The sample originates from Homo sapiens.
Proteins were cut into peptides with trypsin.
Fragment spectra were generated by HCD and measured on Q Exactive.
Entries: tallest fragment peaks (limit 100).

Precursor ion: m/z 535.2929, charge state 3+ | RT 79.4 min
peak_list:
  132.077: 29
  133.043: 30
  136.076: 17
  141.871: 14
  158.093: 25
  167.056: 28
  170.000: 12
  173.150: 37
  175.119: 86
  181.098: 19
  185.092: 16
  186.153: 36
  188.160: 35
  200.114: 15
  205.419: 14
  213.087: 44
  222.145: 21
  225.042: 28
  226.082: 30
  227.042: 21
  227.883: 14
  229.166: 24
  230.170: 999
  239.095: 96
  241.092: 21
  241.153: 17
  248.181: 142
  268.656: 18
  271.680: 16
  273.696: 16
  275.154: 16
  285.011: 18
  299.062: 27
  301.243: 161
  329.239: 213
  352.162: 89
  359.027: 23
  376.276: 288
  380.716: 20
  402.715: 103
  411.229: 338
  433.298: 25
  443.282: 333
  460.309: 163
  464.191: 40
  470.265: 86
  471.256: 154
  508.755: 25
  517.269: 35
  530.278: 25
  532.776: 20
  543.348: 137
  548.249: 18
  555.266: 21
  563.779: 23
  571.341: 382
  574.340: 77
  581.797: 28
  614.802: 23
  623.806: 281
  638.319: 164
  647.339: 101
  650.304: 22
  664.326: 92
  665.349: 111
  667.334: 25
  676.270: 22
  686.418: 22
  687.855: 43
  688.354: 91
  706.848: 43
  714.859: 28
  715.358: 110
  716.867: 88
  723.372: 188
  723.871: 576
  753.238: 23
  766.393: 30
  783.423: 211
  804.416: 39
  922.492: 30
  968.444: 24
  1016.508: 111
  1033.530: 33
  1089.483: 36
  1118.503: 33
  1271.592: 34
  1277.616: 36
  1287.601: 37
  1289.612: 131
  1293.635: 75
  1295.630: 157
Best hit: [TMT6plex]-VNQPDREC[Carbamidomethyl]K[TMT6plex], 99%
Molecular formula: C61[13C]8H116N18[15N]2O21S | Precursor error: +0.9 ppm | Backbone bonds with an ion: 7 of 8 | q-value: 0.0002 | Protein match: Ribosome biogenesis protein BMS1 homolog (BMS1, Q14692) | Location: 718-726 | Species: Homo sapiens | Measured neutral mass: 1602.857 Da | Residues whose order the peaks leave open: P4-D5
Interpreted peaks:
y1	376.276
y2++	268.656
y3	665.349
y4++	411.229
y6	1033.530
y6++	517.269
y8++	638.319
b1	329.239
b2	443.282
b3	571.341
b5	783.423
b6++	470.265
b8++	614.802
y3-H2O	647.339
y4-NH3++	402.715
y6-NH3	1016.508
y6-NH3++	508.755
b5-NH3	766.393
b6-NH3	922.492
a1	301.243
a3	543.348
C(cam) immonium	133.043
intact tag	230.170